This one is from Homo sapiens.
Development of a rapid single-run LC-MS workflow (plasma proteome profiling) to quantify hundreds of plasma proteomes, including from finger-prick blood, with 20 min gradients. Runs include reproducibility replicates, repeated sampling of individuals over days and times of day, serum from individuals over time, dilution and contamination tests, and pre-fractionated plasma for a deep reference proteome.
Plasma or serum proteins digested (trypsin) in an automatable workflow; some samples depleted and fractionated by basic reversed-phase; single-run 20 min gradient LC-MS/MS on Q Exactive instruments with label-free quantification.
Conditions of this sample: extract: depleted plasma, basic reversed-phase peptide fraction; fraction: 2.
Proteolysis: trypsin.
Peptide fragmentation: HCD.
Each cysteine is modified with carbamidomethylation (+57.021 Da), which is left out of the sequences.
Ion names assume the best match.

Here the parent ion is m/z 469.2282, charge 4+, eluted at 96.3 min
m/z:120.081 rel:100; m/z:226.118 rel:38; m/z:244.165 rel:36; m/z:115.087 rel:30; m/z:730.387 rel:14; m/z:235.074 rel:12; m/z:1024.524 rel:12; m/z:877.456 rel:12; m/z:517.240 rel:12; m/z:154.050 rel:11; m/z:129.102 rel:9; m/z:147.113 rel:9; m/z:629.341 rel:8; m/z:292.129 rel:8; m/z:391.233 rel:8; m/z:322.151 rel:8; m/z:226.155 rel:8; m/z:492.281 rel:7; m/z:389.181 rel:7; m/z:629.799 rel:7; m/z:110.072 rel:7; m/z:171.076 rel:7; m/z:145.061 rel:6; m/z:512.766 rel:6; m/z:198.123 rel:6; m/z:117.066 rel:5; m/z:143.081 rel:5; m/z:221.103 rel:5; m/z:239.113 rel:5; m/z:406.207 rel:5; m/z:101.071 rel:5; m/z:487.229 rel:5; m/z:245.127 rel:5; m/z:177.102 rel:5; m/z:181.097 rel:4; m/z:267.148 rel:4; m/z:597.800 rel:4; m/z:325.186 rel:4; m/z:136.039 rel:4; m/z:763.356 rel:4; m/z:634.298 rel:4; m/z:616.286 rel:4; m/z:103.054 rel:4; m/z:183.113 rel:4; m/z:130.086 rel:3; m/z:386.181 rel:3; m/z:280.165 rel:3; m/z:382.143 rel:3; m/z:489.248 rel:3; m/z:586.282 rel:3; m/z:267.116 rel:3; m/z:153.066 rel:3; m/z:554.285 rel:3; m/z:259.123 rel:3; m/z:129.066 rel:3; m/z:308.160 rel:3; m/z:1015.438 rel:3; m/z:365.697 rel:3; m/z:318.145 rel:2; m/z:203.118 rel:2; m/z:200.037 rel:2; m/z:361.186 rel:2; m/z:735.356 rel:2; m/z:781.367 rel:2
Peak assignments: {"y1 +K": 147.113, "y2 +P": 244.165, "y3 +F": 391.233, "y4 +T": 492.281, "y5 +H": 629.341, "y6 +T": 730.387, "y6++": 365.697, "y7 +F": 877.456, "y8 +F": 1024.524, "y8++": 512.766, "y9++ +M[+15.9949]": 586.282, "y10++ +S": 629.799, "b2 +SG": 145.061, "b3 +F": 292.129, "b4 +P": 389.181, "b5 +Q": 517.240, "y1-H2O": 129.102, "y1-NH3": 130.086, "y2-H2O": 226.155, "y9-CH4SO++": 554.285, "y10-CH4SO++": 597.800, "a2": 117.066, "a4": 361.186, "a5": 489.248, "PQ-CO internal": 198.123, "TH-H2O internal": 221.103, "PQ internal": 226.118, "SM[+15.9949] internal": 235.074, "TH internal": 239.113, "FP internal": 245.127, "PQV internal": 325.186, "SM[+15.9949]F internal": 382.143, "FTH internal": 386.181, "FTHT internal": 487.229, "immonium Q": 101.071, "immonium H": 110.072, "immonium F": 120.081}
Candidates:
  SGFPQVSM[+15.9949]FFTHTFPK, 99%
Bonds covered: 14 of 15
Source protein: Histidine-rich glycoprotein (HRG, P04196)
Protein positions: 510-525
Species: Homo sapiens
Precursor neutral mass: 1872.884 Da
Order not shown by the fragments: S1-G2